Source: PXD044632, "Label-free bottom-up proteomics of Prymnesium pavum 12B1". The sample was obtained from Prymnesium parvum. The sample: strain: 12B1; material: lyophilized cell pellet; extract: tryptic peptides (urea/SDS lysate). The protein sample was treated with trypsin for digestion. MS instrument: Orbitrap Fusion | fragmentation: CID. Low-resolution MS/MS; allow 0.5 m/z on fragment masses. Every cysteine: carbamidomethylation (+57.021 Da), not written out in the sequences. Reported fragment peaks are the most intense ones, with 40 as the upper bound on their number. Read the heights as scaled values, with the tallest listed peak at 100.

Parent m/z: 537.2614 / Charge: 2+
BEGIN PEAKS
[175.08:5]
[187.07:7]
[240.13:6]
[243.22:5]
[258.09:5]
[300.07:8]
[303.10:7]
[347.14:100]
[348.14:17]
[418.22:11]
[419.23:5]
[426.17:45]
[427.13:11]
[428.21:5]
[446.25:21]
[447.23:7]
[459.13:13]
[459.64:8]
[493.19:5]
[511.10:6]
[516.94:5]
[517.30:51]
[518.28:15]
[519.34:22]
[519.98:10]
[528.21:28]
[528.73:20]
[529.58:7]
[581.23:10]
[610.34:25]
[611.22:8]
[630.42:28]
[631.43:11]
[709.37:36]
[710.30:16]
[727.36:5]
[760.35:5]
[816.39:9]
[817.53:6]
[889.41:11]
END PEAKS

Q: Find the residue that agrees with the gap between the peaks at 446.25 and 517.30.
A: That is a gap of 71.05, so it matches alanine (A) (residue mass 71.04).

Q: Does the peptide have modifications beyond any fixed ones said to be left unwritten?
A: No, none.

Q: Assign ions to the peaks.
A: y1 (175.08) | b2-H2O (240.13) | b2 (258.09) | y3 (347.14) | b4-H2O (426.17) | y4 (446.25) | y4 M+1 (447.23) | y5 (517.30) | y5 M+1 (518.28) | p-H2O++ (528.21) | b6-H2O (610.34) | y6 (630.42) | y6 M+1 (631.43) | b7-H2O (709.37) | b7 (727.36) | y8 (816.39) | y8 M+1 (817.53)

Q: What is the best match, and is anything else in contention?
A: EQGEIAVGDR (almost certain, 99%)

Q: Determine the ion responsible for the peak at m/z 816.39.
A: For m/z 816.39, the assignment is y8: the last 8 residues (GEIAVGDR), charge 1+.

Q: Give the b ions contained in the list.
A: b2 and b7.